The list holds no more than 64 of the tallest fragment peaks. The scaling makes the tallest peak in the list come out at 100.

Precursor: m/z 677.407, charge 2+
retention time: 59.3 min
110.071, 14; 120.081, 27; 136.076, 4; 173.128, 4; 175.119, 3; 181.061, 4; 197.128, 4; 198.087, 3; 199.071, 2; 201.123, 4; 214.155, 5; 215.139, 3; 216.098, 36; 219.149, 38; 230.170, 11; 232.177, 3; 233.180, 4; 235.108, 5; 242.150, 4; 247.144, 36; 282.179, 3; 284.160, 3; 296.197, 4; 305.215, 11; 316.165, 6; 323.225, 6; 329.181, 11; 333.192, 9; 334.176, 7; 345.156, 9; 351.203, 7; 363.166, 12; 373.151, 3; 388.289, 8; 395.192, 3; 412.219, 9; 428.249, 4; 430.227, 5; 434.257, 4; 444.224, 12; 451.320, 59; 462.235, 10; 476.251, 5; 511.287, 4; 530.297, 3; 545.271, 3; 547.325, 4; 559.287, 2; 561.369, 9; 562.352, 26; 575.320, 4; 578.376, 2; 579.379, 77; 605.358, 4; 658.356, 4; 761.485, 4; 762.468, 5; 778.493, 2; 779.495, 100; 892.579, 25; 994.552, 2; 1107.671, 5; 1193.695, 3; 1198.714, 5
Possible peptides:
- VFSQITVQK[TMTpro], 0.99
Explained intensity: 81%
Bond coverage: 6 of 8
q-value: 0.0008
Neutral mass: 1352.799 Da
Residues whose order the peaks leave open: V1-F2, T6-V7
Peak identities: 779.495 = y4, 579.379 = y2, 451.320 = y1, 219.149 = a2, 216.098 = SQ internal, 247.144 = b2, 120.081 = imm F, 562.352 = y2-NH3, 892.579 = y5, 363.166 = FSQ internal, 444.224 = b4-H2O, 329.181 = SQI internal, 305.215 = whole tag, 462.235 = b4, 561.369 = y2-H2O, 345.156 = FSQ-H2O internal, 334.176 = b3, 316.165 = b3-H2O, 430.227 = SQIT internal, 476.251 = FSQI internal, 762.468 = y4-NH3, 1107.671 = y7, 214.155 = QI-CO internal, 235.108 = FS internal, 575.320 = b5, 197.128 = IT-H2O internal, 173.128 = TV-CO internal, 547.325 = a5, 761.485 = y4-H2O, 658.356 = b6-H2O, 242.150 = QI internal, 201.123 = TV internal, 198.087 = SQ-H2O internal, 215.139 = IT internal

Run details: Sample organism: Rattus norvegicus. The sample: material: hippocampus; time: young adult (8 weeks old at start); tmt mix: ethanol gavage and water gavage rats; fraction: 9. For digestion, trypsin was used. The instrument used was Q Exactive HF.